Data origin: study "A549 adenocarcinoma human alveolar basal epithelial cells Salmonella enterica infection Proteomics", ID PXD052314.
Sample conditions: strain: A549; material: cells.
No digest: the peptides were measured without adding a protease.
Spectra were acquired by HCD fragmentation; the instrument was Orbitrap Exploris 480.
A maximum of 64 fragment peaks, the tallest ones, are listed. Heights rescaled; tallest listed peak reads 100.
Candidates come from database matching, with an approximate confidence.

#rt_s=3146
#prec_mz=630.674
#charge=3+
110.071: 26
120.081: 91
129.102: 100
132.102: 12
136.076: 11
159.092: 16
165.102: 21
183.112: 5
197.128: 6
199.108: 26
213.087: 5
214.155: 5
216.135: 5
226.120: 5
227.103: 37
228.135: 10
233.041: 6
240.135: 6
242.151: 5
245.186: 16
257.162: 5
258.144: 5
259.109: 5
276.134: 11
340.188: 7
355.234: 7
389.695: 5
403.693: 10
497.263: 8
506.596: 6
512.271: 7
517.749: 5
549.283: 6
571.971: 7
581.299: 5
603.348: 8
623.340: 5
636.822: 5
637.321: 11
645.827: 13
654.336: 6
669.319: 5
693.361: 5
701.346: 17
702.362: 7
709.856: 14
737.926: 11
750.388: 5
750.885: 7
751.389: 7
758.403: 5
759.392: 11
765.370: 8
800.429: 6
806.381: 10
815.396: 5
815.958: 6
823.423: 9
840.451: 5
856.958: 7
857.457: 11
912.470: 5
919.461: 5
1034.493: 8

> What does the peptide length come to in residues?
Residues: 16.

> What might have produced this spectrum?
PEINTNHLDKQQVQLL 0.99

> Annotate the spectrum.
- H immonium, 110.071
- y1, 132.102
- a2, 199.108
- b2, 227.103
- y2, 245.186
- b3, 340.188
- y3-H2O, 355.234
- b7++, 403.693
- b9++, 517.749
- b11-H2O++, 636.822
- b11++, 645.827
- b6, 669.319
- b12-NH3++, 701.346
- b12++, 709.856
- b13-H2O++, 750.388
- b13-H2O++ isotope, 750.885
- b13-H2O++ 2nd isotope, 751.389
- b13++, 759.392
- b7, 806.381
- b14++, 823.423
- b8, 919.461
- b9, 1034.493

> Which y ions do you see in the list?
y1 and y2.

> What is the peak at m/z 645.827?
m/z 645.827, ion b11++, the first 11 residues (PEINTNHLDKQ), charge 2+.

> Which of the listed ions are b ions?
b2, b3, b6, b7, b8, b9, b11, b12, b13 and b14.